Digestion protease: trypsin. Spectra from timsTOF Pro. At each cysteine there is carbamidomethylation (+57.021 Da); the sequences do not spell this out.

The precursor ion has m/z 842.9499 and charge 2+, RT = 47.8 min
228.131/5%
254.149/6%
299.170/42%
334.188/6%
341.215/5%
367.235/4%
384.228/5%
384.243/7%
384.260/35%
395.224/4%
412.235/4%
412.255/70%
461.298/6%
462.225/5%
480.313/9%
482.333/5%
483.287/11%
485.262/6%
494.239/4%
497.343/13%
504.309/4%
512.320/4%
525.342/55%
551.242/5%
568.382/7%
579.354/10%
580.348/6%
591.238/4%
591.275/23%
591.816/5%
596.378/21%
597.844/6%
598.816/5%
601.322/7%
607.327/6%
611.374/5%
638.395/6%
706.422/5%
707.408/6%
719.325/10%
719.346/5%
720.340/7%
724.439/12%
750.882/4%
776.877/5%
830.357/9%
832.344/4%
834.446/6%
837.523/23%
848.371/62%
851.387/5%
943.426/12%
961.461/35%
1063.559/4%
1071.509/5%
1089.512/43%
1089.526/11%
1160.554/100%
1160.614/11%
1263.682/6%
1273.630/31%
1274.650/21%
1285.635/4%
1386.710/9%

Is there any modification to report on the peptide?
The answer is no.

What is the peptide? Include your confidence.
AINIIAQLEQEESAR
Match confidence: near certain, 99%
Lower-ranked matches: -

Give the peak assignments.
228.131	int IN
299.170	b3
341.215	int INI
384.260	a4
395.224	b4-17
412.255	b4
462.225	y4
497.343	a5
525.342	b5
568.382	a6
579.354	b6-17
591.275	y5
596.378	b6
706.422	b7-18
707.408	b7-17
719.325	y6
724.439	b7
750.882	y13^2+
830.357	y7-18
834.446	prec-17^2+
837.523	b8
848.371	y7
961.461	y8
1071.509	y9-18
1089.512	y9
1160.554	y10
1273.630	y11
1386.710	y12

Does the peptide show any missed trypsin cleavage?
None present.

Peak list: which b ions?
b3, b4, b5, b6, b7 and b8.

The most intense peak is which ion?
Peak m/z 1160.554 -> y10: the last 10 residues (AQLEQEESAR), charge 1+.

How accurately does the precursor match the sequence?
Expected m/z 842.9469; deviation +3.6 ppm.